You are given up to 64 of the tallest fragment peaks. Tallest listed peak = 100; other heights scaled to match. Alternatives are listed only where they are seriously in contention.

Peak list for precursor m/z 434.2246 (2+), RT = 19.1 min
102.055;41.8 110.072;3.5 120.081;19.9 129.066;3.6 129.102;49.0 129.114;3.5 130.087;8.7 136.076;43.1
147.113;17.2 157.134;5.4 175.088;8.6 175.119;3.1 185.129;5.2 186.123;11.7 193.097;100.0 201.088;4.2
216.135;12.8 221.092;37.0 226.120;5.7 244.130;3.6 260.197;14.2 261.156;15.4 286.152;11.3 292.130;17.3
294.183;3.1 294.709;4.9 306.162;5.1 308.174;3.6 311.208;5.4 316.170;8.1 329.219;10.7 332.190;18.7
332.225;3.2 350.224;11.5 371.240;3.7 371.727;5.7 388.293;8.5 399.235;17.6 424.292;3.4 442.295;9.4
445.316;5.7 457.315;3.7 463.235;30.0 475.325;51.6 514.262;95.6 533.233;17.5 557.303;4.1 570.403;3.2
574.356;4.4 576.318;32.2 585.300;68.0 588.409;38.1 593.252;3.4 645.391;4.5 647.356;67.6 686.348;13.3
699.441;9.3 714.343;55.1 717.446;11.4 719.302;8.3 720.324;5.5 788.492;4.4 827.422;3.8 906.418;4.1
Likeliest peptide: GYALMANK, very high, 99%
PTMs: none; Elemental formula: C38H62N10O11S; Cleavages seen: 6 of 7; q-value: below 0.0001; Taxon: Cellulophaga lytica; Neutral mass: 866.435 Da
Interpreted peaks:
129.10	y1-H2O
130.09	y1-NH3
136.08	Imm-Y
147.11	y1
193.10	a2
221.09	b2
244.13	y2-NH3
261.16	y2
292.13	b3
316.17	internal-ALM
332.19	y3
463.24	y4
576.32	y5
647.36	y6

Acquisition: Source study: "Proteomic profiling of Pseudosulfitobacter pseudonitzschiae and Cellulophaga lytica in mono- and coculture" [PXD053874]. The study covers Cellulophaga lytica and Pseudosulfitobacter pseudonitzschiae. The sample: material: cells from agar colonies; medium: RMAR agar (1.2% agar). Digestion: trypsin. Spectra from Orbitrap Exploris 480, fragmentation method HCD.